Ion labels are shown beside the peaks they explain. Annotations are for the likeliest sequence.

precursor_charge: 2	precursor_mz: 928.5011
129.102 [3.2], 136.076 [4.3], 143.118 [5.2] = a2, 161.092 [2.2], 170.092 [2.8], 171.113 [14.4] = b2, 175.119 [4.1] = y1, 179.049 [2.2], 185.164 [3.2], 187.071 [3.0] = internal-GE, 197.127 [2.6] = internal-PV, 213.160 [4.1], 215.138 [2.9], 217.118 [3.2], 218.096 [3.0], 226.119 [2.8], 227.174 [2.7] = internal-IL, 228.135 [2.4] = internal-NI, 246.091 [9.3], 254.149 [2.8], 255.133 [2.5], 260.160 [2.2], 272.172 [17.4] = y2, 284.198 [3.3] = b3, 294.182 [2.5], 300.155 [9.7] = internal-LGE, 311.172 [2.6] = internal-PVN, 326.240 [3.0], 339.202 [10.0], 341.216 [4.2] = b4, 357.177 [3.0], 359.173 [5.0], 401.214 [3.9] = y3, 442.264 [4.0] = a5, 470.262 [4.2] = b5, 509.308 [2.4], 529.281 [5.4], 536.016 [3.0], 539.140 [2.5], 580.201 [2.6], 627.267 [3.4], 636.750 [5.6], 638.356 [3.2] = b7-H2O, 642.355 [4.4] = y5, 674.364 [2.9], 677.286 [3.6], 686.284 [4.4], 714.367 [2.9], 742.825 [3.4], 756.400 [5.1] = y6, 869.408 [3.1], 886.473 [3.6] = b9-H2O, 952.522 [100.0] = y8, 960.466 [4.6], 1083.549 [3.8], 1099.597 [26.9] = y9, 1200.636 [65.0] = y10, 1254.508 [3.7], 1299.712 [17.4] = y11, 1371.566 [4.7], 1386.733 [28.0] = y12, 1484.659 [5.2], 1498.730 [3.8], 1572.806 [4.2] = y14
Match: GILGESVTFPVNIQEPR, probability 99%
Modified residues: none; Chemical formula: C83H134N22O26; Monoisotopic mass: 1854.9840 Da; Error: +2.0 ppm; Intensity explained: 70%; Bond coverage: 13 of 16; Precursor neutral mass: 1854.988 Da

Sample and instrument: Taxon: Homo sapiens. Sample details: material: peripheral blood mononuclear cell nuclear extract; treatment: none (nuclear proteome); extract: nuclear extract, FASP digest; method: label-free, UPS2 spike-in. Fragmentation | HCD.